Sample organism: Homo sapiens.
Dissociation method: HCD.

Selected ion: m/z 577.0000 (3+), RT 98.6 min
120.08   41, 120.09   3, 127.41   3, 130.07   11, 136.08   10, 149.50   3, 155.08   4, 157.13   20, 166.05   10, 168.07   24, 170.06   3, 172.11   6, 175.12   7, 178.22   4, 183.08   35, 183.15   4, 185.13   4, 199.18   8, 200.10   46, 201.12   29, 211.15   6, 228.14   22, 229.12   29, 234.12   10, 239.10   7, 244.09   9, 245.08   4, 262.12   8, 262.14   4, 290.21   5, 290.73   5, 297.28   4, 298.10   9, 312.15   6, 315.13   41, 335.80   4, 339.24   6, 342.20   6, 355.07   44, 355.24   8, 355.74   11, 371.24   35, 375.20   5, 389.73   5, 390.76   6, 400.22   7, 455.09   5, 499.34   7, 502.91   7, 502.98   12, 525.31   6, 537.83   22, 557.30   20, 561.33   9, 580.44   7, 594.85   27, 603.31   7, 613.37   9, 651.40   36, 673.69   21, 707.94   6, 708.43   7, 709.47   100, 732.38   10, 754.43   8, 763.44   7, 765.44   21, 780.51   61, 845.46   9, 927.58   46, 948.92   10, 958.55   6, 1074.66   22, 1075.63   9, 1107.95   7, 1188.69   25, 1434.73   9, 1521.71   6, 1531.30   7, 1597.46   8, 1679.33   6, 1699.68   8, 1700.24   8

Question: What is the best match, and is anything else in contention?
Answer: AQDIINFFAPLKPVR
Assignment confidence: 99%

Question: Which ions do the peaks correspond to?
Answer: 120.08 -> immonium F, 172.11 -> a2, 175.12 -> y1, 183.08 -> b2-NH3, 183.15 -> internal-PL-CO, 200.10 -> b2, 201.12 -> internal-DI-CO, 211.15 -> internal-PL, 228.14 -> internal-IN, 229.12 -> internal-DI, 234.12 -> internal-NF-CO, 244.09 -> internal-QD, 262.12 -> internal-NF, 298.10 -> b3-NH3, 315.13 -> b3, 339.24 -> internal-PLK, 342.20 -> internal-DII, 355.24 -> y6(2+), 371.24 -> y3, 375.20 -> internal-INF, 390.76 -> y7(2+), 499.34 -> y4, 537.83 -> y9(2+), 594.85 -> y10(2+), 651.40 -> y11(2+), 707.94 -> y12(2+), 708.43 -> y12(2+) iso1, 709.47 -> y6, 765.44 -> y13(2+), 780.51 -> y7, 927.58 -> y8, 1074.66 -> y9, 1188.69 -> y10

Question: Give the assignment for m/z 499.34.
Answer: m/z 499.34 corresponds to y4, i.e. the last 4 residues (KPVR), charge 1+.

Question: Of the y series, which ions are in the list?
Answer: y1, y3, y4, y6, y7, y8, y9, y10, y11, y12 and y13.

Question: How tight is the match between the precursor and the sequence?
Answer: A theoretical m/z of 576.9980 puts the error at +3.4 ppm.